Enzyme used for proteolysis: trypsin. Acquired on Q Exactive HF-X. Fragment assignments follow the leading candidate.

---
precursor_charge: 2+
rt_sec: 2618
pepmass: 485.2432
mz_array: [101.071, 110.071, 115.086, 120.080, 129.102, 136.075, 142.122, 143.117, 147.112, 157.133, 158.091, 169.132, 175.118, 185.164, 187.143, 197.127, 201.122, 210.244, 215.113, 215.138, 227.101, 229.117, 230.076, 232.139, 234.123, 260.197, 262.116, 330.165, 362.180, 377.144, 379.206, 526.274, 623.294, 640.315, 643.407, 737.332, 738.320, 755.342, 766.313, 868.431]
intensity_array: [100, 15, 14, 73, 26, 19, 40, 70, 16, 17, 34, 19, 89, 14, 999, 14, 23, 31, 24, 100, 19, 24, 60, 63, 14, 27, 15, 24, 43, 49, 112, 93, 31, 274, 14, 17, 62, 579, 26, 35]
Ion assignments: 120.080 (F immonium), 158.091 (y1-NH3), 175.118 (y1), 187.143 (a2), 197.127 (b2-H2O), 201.122 (internal-LD-CO), 215.113 (y2-NH3), 215.138 (b2), 229.117 (internal-LD), 230.076 (internal-DN), 232.139 (y2), 234.123 (internal-NF-CO), 262.116 (internal-NF), 330.165 (b3), 362.180 (y3-NH3), 377.144 (internal-DNF), 379.206 (y3), 526.274 (y4), 623.294 (y5-NH3), 640.315 (y5), 737.332 (y6-H2O), 738.320 (y6-NH3), 755.342 (y6), 868.431 (y7)
Possible sequences: {"TLDNFFGR": "very high"}
Modified residues: none; Calculated monoisotopic mass: 968.4716 Da; Cleavages seen: 7 of 7; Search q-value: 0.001; Measured neutral mass: 968.472 Da